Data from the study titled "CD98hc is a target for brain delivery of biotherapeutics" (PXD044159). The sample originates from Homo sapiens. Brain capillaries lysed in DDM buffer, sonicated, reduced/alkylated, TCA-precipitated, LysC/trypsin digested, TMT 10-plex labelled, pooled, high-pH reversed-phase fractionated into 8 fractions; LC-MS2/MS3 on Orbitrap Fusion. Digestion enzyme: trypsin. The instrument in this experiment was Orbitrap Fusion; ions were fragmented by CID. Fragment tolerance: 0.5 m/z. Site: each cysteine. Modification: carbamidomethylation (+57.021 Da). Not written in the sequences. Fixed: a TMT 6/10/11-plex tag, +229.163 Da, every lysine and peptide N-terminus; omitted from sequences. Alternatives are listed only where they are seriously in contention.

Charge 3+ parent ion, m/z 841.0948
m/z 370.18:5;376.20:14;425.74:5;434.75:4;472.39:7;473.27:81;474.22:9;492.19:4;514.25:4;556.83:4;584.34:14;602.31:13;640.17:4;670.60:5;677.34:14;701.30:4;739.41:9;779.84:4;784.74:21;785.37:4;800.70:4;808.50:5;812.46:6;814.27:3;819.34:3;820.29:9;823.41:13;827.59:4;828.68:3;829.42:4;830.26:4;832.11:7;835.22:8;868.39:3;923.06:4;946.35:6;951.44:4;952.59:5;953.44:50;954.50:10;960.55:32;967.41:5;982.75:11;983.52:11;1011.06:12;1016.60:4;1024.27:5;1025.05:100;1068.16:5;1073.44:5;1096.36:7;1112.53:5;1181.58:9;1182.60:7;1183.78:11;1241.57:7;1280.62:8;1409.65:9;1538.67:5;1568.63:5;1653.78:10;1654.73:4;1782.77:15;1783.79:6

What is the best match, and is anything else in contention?
- GLNYYLPMVEEDEHEPK 99%

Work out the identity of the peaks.
1025.05  b15^2
473.27  y2
953.44  b6
960.55  b14^2
784.74  y11^2
1782.77  b13
677.34  b4
376.20  y1
584.34  y3-H2O
823.41  b5-NH3
602.31  y3
1653.78  b12
954.50  b6+i
1409.65  b10
739.41  y4
474.22  y2+i
1181.58  b8
1280.62  b9
1182.60  b8+i
1241.57  y8
1783.79  b13+i
1112.53  y7
1568.63  y11
1073.44  b16^2
370.18  y4^2
1538.67  b11
556.83  y7^2
434.75  y5^2
1654.73  b12+i
492.19  y6^2
514.25  b3
827.59  b12^2
923.06  y13^2
951.44  b14-H2O^2
868.39  y5